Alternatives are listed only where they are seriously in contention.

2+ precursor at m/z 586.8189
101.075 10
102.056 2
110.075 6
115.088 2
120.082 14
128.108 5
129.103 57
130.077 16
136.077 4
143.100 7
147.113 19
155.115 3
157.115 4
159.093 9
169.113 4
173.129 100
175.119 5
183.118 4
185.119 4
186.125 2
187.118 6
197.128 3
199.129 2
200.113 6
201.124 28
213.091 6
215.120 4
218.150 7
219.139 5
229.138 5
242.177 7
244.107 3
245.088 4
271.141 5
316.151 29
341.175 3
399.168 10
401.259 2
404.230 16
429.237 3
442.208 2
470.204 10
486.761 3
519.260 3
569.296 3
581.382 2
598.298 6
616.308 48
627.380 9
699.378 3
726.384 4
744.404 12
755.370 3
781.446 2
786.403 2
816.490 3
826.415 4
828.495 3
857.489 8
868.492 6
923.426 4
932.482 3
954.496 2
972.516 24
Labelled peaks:
- y1-H2O, 129.103
- y1, 147.113
- W immonium, 159.093
- a2, 173.129
- b2, 201.124
- y2, 218.150
- b3, 316.151
- int PDW, 399.168
- y3, 404.230
- b4, 429.237
- int PDWA, 470.204
- y8(2+), 486.761
- y4, 519.260
- y5-H2O, 598.298
- y5, 616.308
- y6, 744.404
- y7, 857.489
- y8-H2O, 954.496
- y8, 972.516
Interpretation: TVDLKPDWAK (high)
Mods: none | Calculated mass: 1171.6237 Da | Error: -0.4 ppm | Share of listed intensity explained: 66% | Bonds covered: 8 of 9 | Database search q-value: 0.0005 | From protein: STI1 domain-containing protein (KY290_035441, A0ABQ7U7W9) | Neutral mass: 1171.623 Da | Order taken from the database: T1-V2

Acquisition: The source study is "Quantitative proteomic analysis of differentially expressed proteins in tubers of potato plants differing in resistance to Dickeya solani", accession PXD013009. The sample comes from Solanum tuberosum. The sample: material: tuber tissue. Proteolysis: trypsin. Tandem mass spectra were obtained on Q Exactive.